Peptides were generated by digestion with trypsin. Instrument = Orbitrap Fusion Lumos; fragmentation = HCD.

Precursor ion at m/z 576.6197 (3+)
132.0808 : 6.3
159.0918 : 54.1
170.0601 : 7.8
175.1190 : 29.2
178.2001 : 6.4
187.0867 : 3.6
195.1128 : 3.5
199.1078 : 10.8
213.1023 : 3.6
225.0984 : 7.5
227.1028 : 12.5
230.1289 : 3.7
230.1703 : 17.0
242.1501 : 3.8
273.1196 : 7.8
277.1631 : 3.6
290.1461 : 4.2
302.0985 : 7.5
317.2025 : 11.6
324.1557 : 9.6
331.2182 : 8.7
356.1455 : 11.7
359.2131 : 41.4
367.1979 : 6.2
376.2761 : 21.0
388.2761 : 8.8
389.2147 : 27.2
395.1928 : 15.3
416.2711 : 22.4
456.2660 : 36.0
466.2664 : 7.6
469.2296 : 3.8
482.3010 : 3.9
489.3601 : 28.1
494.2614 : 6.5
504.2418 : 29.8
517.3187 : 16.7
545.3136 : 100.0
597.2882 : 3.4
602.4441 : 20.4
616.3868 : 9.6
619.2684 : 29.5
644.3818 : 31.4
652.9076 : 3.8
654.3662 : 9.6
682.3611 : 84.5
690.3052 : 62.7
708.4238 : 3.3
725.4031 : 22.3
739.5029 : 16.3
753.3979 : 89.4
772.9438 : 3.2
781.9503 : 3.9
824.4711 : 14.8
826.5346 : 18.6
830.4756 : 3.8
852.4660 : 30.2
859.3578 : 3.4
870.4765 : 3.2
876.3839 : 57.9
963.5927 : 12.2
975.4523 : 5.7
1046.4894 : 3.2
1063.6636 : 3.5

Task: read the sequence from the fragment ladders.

Precursor record: m/z 576.6197 | charge 3+ | neutral mass 1726.837 Da.

y series, read from the C-terminus, starting from water plus a proton (19.018):
y1 175.1190: +156.1012 = R
y2 290.1461: +115.0271 = D
y3 389.2147: +99.0686 = V
y4 504.2418: +115.0271 = D
y5 619.2684: +115.0266 = D
y6 690.3052: +71.0368 = A
y7 876.3839: +186.0787 = W
y8 975.4523: +99.0684 = V
y9 1046.4894: +71.0371 = A
Difference between MH+ and the last y ion: 681.36 = an open gap

b series from the N-terminal end, starting value H+ (1.007):
b1 359.2131: +358.2058 = E with the terminal +229.16
b2 456.2660: +97.0529 = P
b4 682.3611: +226.0951 = possibly E + P
b5 753.3979: +71.0368 = A
b6 852.4660: +99.0681 = V

That gives [TMT6plex]-EP<gap 226.0951>AVWADDVDR; these steps do not settle the rest.

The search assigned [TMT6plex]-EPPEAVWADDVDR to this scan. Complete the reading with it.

226.0951 Da is PE, whose residues add up to 226.095.
Calculated mass 1726.837 Da; observed 1726.837 Da.

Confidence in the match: 99%
Peaks accounted for:
159.0918 → imm W
175.1190 → y1
195.1128 → y3^2
199.1078 → int PE-CO
227.1028 → int PE
230.1703 → whole tag
273.1196 → y2-NH3
290.1461 → y2
302.0985 → int ADD
324.1557 → int PPE
331.2182 → a1
359.2131 → b1
389.2147 → y3
395.1928 → int PPEA
456.2660 → b2
494.2614 → int PPEAV
504.2418 → y4
619.2684 → y5
654.3662 → a4
682.3611 → b4
690.3052 → y6
725.4031 → a5
753.3979 → b5
824.4711 → a6
852.4660 → b6
859.3578 → y7-NH3
876.3839 → y7
975.4523 → y8
1046.4894 → y9